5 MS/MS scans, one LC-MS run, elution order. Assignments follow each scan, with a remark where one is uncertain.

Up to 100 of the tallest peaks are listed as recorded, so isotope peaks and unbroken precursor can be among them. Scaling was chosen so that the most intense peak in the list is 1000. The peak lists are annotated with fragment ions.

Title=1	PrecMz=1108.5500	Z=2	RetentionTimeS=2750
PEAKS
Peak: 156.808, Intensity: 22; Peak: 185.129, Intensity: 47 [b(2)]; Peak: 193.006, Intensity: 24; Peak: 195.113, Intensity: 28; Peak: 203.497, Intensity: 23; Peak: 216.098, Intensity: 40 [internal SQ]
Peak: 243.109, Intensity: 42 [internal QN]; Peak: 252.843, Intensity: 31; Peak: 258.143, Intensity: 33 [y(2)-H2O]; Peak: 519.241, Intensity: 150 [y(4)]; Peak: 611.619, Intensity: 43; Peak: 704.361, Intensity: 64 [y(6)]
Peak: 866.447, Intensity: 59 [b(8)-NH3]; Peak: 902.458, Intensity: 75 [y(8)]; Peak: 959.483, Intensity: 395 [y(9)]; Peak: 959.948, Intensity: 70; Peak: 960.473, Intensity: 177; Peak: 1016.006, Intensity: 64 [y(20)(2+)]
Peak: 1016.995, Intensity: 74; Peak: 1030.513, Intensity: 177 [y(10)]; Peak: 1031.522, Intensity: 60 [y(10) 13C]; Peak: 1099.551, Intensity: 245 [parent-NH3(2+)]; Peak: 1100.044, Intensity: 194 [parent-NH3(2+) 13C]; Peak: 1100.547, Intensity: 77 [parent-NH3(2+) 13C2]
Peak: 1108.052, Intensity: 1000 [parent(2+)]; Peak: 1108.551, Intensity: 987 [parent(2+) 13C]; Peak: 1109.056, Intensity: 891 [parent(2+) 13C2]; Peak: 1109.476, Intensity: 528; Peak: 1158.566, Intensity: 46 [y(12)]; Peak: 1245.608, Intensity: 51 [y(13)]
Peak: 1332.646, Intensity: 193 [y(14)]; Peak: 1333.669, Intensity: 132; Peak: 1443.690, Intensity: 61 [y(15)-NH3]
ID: LALSQNQQSSGAAGPTGKNEEK isolated at M+1
Estimated confidence: 75%
Also possible: LALSQ[+0.9840]NQQSSGAAGPTGKNEEK 5%; other 20%

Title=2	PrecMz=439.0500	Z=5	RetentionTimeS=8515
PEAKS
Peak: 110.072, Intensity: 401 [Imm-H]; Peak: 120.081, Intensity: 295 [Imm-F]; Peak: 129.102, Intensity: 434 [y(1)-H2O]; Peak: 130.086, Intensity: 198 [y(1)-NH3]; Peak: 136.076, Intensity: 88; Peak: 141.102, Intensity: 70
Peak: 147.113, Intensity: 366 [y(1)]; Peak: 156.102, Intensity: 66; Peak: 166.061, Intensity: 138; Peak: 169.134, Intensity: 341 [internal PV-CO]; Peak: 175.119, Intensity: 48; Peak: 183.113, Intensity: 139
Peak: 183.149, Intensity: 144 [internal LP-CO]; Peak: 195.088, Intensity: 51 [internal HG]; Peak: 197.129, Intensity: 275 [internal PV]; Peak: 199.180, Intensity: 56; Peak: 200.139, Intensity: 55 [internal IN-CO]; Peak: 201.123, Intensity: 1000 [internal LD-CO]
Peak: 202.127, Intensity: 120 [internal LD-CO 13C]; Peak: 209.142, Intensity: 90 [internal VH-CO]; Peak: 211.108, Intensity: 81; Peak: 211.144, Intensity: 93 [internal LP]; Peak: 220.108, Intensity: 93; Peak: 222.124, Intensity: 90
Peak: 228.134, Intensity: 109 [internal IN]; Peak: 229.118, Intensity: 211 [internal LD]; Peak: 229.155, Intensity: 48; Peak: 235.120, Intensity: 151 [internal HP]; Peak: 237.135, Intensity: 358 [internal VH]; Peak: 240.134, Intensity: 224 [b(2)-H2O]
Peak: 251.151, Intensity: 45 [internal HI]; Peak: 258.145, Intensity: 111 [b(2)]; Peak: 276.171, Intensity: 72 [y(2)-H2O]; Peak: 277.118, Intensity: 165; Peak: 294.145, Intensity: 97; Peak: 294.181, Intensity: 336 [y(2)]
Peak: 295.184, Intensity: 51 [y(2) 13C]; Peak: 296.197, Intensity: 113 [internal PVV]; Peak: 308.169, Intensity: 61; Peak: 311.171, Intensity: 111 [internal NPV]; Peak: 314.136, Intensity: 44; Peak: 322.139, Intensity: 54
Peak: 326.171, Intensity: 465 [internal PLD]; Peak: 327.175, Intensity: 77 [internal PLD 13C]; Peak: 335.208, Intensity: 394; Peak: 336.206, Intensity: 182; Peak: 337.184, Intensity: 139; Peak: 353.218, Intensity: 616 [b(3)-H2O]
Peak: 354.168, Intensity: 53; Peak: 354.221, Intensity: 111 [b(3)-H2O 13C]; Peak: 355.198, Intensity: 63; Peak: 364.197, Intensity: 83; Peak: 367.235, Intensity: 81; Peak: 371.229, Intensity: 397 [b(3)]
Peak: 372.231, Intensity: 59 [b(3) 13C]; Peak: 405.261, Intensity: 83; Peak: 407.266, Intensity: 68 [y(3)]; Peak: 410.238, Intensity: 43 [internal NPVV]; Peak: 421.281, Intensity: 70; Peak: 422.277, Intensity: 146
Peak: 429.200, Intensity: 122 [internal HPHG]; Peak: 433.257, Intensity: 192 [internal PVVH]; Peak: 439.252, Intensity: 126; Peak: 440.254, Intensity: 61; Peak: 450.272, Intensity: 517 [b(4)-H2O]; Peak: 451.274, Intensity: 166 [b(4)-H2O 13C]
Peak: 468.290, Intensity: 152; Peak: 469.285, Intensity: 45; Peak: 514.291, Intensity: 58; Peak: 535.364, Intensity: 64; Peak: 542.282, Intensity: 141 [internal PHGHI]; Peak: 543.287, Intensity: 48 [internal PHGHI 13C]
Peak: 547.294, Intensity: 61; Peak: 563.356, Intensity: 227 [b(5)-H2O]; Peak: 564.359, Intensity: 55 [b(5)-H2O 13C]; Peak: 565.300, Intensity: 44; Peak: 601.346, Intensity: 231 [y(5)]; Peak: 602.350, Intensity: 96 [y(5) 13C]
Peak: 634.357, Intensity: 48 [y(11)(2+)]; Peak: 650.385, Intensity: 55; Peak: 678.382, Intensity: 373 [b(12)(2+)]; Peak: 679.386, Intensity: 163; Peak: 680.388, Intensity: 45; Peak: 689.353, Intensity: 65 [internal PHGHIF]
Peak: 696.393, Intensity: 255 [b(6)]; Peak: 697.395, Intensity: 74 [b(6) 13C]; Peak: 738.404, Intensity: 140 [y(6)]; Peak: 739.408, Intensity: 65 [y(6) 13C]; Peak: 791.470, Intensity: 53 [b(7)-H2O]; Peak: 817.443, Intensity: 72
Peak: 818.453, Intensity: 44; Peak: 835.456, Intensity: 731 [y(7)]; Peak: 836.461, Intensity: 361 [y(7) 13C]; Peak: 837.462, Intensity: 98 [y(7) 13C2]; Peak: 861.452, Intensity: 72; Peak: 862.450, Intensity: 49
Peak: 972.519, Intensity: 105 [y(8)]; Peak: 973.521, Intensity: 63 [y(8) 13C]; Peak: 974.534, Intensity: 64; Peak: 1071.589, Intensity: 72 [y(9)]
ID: EKLPLDINPVVHPHGHIFK isolated at M+1
Estimated confidence: 85%
Also possible: EKLPLDIN[+0.9840]PVVHPHGHIFK 5%

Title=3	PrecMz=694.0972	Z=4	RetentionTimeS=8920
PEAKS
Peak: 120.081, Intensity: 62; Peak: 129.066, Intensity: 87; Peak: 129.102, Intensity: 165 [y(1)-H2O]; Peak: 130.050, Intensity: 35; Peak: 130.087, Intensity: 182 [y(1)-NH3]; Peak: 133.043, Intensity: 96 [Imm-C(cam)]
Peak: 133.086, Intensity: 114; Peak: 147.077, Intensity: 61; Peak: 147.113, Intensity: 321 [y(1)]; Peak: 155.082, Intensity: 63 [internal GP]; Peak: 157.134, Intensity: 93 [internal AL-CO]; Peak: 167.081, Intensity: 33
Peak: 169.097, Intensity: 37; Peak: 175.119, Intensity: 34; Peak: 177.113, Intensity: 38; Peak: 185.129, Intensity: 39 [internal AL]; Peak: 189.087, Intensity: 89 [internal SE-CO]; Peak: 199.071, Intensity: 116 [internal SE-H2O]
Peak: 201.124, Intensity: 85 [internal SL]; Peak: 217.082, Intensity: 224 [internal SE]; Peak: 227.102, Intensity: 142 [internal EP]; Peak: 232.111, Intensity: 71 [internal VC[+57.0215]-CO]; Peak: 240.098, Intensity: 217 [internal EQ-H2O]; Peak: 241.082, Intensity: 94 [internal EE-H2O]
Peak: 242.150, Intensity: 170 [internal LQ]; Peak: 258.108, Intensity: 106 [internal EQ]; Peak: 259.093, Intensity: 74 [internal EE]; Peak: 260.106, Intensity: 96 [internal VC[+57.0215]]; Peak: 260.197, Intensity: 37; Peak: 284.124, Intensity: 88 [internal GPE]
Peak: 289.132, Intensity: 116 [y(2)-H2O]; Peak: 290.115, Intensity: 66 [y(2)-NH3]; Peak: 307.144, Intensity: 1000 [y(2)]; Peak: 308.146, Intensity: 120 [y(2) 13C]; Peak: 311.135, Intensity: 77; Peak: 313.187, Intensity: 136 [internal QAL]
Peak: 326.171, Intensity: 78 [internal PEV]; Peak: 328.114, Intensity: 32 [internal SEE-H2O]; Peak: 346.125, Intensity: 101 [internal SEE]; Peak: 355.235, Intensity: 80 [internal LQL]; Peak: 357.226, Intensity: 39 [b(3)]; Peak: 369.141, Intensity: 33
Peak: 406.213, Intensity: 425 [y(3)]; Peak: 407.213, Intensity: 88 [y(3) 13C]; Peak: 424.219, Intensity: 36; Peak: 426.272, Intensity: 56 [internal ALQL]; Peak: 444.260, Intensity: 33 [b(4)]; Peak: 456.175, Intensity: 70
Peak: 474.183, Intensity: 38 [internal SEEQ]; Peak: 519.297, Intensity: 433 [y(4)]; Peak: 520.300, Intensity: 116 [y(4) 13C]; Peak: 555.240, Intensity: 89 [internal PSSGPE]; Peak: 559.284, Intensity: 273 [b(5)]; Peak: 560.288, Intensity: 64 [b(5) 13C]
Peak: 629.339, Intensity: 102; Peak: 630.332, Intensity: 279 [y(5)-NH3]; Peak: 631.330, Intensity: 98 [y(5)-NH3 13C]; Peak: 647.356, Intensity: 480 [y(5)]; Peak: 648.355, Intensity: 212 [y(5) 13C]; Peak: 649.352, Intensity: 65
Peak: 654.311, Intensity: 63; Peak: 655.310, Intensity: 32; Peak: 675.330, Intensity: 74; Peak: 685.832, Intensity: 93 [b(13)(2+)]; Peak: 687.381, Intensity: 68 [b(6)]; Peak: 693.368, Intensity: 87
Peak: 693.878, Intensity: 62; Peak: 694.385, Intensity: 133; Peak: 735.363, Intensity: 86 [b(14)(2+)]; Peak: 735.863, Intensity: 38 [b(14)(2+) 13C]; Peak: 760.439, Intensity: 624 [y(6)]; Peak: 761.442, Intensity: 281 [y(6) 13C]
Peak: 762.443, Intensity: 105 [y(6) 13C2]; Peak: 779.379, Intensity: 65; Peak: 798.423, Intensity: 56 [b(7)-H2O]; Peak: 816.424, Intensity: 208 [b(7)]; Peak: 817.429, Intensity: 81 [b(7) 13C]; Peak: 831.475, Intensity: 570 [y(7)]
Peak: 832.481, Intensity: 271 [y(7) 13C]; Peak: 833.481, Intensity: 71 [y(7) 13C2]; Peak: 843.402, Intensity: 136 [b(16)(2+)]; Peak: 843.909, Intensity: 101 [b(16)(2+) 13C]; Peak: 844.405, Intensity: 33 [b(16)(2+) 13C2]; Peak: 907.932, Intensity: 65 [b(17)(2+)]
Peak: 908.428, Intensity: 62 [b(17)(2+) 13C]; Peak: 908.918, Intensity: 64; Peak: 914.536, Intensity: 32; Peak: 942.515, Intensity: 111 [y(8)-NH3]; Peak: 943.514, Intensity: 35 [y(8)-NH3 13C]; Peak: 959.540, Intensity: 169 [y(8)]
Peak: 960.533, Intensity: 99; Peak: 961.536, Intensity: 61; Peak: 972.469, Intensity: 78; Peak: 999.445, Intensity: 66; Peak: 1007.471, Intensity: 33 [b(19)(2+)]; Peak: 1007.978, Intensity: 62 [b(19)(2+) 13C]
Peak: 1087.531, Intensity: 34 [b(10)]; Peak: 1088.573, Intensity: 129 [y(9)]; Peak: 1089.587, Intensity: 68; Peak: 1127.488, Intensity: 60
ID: RSLSDKEPSSGPEVSEEQALQLVC[+57.0215]K
Estimated confidence: 99%

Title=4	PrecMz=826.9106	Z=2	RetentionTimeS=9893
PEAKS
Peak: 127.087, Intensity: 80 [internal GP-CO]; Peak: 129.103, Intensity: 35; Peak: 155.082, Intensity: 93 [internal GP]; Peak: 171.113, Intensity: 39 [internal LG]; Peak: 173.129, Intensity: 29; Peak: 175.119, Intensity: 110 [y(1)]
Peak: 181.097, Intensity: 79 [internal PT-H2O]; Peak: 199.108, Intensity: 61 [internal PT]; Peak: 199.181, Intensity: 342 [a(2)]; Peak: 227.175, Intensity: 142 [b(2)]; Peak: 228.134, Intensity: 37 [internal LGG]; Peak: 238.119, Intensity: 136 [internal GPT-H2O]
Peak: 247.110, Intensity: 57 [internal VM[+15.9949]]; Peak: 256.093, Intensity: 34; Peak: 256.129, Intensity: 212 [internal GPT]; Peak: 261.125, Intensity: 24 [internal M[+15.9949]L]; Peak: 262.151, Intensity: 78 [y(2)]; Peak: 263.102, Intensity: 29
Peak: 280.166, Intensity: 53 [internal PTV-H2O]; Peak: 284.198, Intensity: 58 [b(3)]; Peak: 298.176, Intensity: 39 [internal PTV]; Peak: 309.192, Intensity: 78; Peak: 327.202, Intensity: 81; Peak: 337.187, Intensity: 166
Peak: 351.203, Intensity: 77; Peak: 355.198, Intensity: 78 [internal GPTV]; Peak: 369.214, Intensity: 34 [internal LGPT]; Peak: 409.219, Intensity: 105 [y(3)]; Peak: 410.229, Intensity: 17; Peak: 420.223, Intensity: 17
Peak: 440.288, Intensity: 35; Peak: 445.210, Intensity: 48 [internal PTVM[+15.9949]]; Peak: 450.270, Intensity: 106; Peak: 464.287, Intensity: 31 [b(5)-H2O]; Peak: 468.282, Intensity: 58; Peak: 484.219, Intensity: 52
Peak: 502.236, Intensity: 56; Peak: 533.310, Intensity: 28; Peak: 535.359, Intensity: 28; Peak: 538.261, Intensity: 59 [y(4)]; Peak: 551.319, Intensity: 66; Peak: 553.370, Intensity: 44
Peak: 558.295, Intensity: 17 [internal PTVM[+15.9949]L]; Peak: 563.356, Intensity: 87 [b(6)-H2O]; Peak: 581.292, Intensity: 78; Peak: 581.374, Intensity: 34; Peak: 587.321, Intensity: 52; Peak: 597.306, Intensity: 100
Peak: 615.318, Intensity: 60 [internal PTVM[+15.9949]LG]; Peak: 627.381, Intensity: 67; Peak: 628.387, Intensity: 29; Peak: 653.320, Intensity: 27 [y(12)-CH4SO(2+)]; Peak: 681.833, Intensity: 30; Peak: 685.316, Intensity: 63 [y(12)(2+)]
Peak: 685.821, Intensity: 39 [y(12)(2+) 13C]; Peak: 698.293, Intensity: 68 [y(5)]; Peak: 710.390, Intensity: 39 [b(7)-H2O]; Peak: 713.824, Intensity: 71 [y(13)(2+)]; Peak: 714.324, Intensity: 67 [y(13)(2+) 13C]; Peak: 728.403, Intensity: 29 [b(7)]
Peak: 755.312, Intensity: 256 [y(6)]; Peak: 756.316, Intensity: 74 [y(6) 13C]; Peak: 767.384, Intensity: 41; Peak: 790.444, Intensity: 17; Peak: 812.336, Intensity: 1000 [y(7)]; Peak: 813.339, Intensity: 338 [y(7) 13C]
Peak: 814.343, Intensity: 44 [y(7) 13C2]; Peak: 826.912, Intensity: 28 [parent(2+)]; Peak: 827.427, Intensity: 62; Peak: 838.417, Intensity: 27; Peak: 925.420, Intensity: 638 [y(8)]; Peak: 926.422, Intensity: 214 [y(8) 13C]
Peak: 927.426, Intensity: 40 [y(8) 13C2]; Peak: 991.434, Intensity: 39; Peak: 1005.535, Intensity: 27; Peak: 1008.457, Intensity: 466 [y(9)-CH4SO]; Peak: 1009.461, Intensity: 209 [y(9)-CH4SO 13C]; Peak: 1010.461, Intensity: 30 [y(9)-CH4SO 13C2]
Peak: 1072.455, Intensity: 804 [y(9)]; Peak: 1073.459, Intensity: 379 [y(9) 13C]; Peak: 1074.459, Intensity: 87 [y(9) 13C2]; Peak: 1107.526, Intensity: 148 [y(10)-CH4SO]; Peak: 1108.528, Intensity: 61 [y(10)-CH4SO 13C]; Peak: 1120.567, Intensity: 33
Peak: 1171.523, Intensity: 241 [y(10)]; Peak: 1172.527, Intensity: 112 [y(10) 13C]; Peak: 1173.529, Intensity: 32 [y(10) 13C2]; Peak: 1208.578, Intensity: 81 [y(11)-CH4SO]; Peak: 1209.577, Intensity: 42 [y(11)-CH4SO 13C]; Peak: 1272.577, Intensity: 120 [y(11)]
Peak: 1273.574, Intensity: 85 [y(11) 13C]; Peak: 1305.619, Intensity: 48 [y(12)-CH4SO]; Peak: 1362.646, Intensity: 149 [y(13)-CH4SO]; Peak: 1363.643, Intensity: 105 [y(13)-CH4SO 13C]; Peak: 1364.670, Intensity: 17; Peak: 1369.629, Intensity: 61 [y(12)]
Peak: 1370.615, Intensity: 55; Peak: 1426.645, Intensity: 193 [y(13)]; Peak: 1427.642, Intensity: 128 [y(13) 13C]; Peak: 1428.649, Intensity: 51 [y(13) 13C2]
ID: LLGPTVM[+15.9949]LGGC[+57.0215]EFSR
Estimated confidence: 99%

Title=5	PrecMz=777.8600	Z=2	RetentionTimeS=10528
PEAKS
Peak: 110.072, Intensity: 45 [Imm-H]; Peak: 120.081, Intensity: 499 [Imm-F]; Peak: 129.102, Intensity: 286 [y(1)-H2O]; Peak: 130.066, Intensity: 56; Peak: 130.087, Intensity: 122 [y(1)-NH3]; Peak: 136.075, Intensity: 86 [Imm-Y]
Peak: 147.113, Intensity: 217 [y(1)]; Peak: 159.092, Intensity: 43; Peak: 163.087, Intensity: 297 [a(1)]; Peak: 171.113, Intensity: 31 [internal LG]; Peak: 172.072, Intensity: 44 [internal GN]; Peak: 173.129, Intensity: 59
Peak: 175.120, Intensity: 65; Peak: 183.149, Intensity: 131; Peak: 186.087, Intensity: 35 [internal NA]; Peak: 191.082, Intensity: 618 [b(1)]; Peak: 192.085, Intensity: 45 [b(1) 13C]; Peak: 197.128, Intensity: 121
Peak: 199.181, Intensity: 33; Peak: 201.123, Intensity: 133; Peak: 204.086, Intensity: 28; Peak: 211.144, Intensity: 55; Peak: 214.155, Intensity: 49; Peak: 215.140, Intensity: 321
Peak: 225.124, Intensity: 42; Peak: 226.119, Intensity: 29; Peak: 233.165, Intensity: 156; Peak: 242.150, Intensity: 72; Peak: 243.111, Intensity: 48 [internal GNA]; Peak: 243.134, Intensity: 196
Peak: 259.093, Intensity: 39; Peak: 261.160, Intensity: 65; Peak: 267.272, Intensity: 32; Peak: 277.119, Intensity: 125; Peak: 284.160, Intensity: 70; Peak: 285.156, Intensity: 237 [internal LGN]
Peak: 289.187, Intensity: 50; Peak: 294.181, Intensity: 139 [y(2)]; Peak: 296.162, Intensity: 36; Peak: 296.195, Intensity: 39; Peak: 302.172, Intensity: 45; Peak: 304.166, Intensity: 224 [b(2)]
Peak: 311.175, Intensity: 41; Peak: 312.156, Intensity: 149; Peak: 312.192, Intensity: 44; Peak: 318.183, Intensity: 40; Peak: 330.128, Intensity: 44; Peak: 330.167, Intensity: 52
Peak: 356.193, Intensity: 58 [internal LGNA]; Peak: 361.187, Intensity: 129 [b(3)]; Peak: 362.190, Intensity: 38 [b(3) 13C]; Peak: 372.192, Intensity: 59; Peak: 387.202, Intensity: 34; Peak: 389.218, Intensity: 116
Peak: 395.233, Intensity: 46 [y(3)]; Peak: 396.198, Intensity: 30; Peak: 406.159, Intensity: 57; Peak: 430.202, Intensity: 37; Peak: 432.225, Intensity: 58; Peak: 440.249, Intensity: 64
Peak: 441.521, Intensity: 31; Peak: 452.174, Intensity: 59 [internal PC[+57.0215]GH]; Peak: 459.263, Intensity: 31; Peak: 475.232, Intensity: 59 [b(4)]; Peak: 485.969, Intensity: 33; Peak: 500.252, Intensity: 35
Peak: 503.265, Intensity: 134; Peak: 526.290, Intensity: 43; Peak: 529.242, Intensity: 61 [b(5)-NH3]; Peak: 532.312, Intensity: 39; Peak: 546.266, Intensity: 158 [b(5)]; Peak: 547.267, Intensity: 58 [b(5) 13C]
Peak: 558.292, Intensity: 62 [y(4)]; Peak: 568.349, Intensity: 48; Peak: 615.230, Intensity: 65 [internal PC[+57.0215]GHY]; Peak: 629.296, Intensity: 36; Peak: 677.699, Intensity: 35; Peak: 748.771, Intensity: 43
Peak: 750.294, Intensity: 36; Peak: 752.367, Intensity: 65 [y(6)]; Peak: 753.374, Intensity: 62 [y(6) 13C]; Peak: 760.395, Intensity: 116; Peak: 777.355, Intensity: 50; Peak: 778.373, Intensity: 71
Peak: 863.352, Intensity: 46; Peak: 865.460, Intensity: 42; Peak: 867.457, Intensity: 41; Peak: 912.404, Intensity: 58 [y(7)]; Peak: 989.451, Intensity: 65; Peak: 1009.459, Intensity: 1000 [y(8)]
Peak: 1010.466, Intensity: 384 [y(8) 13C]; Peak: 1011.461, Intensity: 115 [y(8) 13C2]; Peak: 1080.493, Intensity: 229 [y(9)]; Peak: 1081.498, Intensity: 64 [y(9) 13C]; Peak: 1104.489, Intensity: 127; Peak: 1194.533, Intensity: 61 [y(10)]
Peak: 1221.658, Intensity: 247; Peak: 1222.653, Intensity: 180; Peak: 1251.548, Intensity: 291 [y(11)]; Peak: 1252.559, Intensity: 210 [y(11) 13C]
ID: [+43.0058]-FLGNAPC[+57.0215]GHYTFK
Estimated confidence: 99%

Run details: Species sampled: Homo sapiens. The sample: strain: HEK293T; material: cells; method: Q Exactive, data-dependent MS/MS. Digestion was done with trypsin. The experiment used HCD for fragmentation.